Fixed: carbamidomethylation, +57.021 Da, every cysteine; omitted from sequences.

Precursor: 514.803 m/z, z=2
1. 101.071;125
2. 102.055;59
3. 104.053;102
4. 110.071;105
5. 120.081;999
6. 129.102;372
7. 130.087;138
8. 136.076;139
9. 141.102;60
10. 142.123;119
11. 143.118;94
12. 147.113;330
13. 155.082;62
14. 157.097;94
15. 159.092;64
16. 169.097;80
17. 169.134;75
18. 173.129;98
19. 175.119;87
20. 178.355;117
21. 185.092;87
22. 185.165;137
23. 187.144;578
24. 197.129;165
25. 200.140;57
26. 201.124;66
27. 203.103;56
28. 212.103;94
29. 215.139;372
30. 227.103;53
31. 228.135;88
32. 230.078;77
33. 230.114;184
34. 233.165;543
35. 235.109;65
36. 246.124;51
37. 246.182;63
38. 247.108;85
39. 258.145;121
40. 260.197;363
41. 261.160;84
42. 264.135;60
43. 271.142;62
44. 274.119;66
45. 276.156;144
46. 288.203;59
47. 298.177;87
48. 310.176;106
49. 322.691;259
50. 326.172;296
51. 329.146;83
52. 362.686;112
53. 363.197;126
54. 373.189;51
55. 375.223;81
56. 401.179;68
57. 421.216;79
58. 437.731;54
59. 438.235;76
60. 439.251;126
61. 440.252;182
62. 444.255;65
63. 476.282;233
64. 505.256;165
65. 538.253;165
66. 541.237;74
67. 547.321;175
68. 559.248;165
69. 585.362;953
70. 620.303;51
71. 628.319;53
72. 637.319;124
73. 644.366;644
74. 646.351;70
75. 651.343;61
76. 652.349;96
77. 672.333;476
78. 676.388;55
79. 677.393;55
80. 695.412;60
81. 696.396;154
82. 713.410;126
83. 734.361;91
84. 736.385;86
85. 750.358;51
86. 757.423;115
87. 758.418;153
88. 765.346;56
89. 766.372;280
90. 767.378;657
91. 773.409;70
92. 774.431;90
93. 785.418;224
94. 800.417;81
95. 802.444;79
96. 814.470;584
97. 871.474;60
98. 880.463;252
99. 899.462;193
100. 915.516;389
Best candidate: ITTQPLDIK
Estimated probability: 99%
Runners-up: n/a
Modified residues: none
Molecular formula: C46H81N11O15
Theoretical neutral mass: 1027.5914 Da
Matched intensity: 32%
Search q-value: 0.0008
Measured neutral mass: 1027.591 Da
Residues whose order the peaks leave open: T3-Q4, P5-L6
Matched peaks:
101.071: Q immonium
129.102: y1-H2O+
130.087: y1-NH3+
147.113: y1+
187.144: a2+
197.129: b2-H2O+
215.139: b2+
260.197: y2+
298.177: b3-H2O+
326.172: int. PLD
375.223: y3+
440.252: int. TQPL
585.362: y5+
695.412: y6-H2O+
696.396: y6-NH3+
814.470: y7+
915.516: y8+

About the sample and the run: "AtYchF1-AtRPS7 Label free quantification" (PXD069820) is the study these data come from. The sample originates from Arabidopsis thaliana. Sample conditions: material: whole seedlings; time: 11 days old. enzyme=trypsin. Fragment spectra were generated by HCD and measured on Orbitrap Fusion Lumos.